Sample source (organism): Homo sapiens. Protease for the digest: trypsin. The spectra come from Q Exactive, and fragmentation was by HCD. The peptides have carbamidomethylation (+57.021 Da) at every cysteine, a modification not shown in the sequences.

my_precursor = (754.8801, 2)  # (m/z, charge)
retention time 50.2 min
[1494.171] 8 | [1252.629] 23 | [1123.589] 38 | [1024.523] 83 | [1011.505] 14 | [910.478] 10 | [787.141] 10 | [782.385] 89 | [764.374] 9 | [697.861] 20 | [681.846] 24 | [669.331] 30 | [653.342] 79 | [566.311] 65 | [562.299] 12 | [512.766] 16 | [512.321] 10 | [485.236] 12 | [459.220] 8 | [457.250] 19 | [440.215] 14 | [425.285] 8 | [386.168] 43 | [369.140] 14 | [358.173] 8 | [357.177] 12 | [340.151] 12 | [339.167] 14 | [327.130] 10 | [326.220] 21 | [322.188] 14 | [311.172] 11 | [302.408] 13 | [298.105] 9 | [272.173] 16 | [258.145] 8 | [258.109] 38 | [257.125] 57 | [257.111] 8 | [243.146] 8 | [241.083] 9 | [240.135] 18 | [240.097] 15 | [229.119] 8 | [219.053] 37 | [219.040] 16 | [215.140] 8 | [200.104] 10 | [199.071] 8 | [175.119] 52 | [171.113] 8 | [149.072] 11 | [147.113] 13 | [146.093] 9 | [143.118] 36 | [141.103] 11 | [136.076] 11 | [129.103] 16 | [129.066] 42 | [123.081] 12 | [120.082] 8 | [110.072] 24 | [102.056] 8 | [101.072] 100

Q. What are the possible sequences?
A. GAQEVK(+114.04)ESPFFR
Chance of being right: 99%

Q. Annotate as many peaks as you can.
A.
y1 175.119
y2 322.188
y4 566.311
y5 653.342
y6 782.385
y7 1024.523
y7^2 512.766
y8 1123.589
y8^2 562.299
y9 1252.629
b2 129.066
b3 257.125
b4 386.168
b5 485.236
y6-H2O 764.374
y10-H2O^2 681.846
b3-NH3 240.097
b4-NH3 369.140
a2 101.072
a4 358.173
internal AQ 200.104
internal EV 229.119
internal QE 258.109
internal QEV-H2O 339.167
internal QEV 357.177
internal K(+114.04)ES 459.220
immonium E 102.056
immonium F 120.082

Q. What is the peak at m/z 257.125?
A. It is b3 at m/z 257.125: the first 3 residues (GAQ), charge 1+.

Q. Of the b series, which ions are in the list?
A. b2, b3, b4 and b5.

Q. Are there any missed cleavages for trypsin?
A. Missed cleavages: none.